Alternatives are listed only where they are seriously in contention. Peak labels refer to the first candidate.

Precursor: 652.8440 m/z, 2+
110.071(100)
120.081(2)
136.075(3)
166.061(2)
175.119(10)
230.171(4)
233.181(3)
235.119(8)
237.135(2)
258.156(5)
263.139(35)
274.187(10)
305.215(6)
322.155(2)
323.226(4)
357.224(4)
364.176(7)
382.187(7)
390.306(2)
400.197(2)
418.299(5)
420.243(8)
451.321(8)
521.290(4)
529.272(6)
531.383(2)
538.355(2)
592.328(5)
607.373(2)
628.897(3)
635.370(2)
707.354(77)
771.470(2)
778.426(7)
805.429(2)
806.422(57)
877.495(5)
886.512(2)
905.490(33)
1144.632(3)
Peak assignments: {"263.139": "y2 +PF", "400.197": "y3 +H", "420.243": "b1 +(+304.21)-D", "521.290": "b2 +T", "592.328": "b3 +A", "707.354": "b4 +D", "806.422": "b5 +V", "905.490": "b6 +V", "382.187": "y3-H2O", "778.426": "a5", "877.495": "a6", "235.119": "internal HP", "237.135": "internal VH", "110.071": "immonium H", "120.081": "immonium F", "305.215": "intact tag"}
Potential peptides:
- (+304.21)-DTADVVHPF, 0.99
PTMs: a TMTpro tag on the N-terminus
Calculated mass: 1303.6733 Da
Share of listed intensity explained: 79%
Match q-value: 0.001
Observed mass: 1303.673 Da
Residues the ladder does not order: P8-F9

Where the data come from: Material from Homo sapiens was analysed. The sample: material: cells. The peptides come from proteins digested with trypsin. Peptide fragmentation: HCD.